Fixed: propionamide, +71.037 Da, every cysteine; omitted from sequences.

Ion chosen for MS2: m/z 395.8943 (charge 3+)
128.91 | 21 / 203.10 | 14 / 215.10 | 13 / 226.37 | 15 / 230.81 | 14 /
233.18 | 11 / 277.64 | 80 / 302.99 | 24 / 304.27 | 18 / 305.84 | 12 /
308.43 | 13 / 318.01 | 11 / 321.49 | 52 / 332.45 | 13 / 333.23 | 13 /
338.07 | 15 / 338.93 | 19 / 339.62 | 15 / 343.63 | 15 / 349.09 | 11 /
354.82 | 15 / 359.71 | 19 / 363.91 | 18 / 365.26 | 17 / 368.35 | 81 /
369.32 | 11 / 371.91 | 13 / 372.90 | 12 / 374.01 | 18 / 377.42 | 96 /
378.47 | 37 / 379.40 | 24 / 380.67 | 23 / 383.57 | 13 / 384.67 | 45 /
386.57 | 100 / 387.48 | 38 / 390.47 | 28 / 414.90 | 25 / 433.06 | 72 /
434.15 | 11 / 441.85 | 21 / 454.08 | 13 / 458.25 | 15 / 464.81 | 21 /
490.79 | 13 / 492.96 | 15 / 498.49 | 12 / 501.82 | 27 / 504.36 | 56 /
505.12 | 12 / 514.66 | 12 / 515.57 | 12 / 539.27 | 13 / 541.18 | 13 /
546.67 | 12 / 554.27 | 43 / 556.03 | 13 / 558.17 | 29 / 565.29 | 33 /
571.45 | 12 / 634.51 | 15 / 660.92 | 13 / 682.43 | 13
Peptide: ALRVNKAEER
Match confidence: highly likely
Modifications: none | Molecular formula: C49H88N18O16 | Calculated mass: 1184.6626 Da | Share of listed intensity explained: 32% | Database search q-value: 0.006 | Organism: Desulfovibrio falkowii | Precursor neutral mass: 1184.661 Da | Residues the ladder does not order: A1-N5, E9-R10
Peak labels: y2 (304.27), y3 (433.06), y4 (504.36), b5 (554.27), b5^2 (277.64), b6 (682.43), b7^2 (377.42), b8^2 (441.85), b7-18^2 (368.35), y3+i (434.15)

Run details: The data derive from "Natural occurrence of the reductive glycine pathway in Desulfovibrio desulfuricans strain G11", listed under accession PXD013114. Derived from Desulfovibrio falkowii. Recorded for this sample: strain: G11 (DSM 7057); material: cells; medium: heterotrophic (acetate/H2/CO2/sulphate); time: late exponential phase. Digestion was done with trypsin. MS/MS on LTQ Orbitrap, fragmentation by CID. Expect fragment mass errors of up to 0.5 m/z.